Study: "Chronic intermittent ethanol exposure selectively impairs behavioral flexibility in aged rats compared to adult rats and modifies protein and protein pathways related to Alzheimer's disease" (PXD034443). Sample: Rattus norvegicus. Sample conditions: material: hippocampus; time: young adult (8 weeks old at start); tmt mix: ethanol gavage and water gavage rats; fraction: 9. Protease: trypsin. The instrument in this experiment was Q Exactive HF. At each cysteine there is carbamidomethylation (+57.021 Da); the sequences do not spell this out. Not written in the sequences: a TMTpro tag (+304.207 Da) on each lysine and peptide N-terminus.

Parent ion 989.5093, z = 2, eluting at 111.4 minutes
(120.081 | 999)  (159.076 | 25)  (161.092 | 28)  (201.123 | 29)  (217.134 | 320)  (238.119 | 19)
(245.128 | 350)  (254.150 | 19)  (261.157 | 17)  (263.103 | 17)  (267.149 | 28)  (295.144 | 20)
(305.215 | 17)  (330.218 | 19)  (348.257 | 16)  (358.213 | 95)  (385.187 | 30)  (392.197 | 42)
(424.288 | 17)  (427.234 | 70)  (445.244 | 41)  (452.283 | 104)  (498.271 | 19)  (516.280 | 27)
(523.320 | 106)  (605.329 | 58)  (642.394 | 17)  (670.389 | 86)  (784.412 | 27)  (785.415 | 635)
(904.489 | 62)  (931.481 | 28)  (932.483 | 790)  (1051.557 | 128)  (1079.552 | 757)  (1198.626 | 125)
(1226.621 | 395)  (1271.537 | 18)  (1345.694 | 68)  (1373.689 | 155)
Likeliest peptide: FAFDFFFFPFLSAA
Confidence: confident
Formula: C98[13C]7H133N15[15N]2O21
Monoisotopic mass: 1977.0037 Da
Error: +0.2 ppm
Explained intensity: 95%
Cleavages seen: 9 of 13
From protein: Wolframin ER transmembrane glycoprotein (Wfs1, E9PT53)
Protein positions: 930-943
Precursor neutral mass: 1977.004 Da
Explained peaks: 161.092 (y2), 605.329 (y6), 452.283 (b1), 523.320 (b2), 670.389 (b3), 785.415 (b4), 932.483 (b5), 1079.552 (b6), 1226.621 (b7), 1373.689 (b8), 424.288 (a1), 642.394 (a3), 904.489 (a5), 1051.557 (a6), 1198.626 (a7), 1345.694 (a8), 159.076 (int. SA), 201.123 (int. LS), 217.134 (int. FP-CO), 245.128 (int. FP), 263.103 (int. FD), 267.149 (int. FF-CO), 295.144 (int. FF), 358.213 (int. PFL), 392.197 (int. FFP), 445.244 (int. PFLS), 516.280 (int. PFLSA), 120.081 (immonium F), 305.215 (tag ion)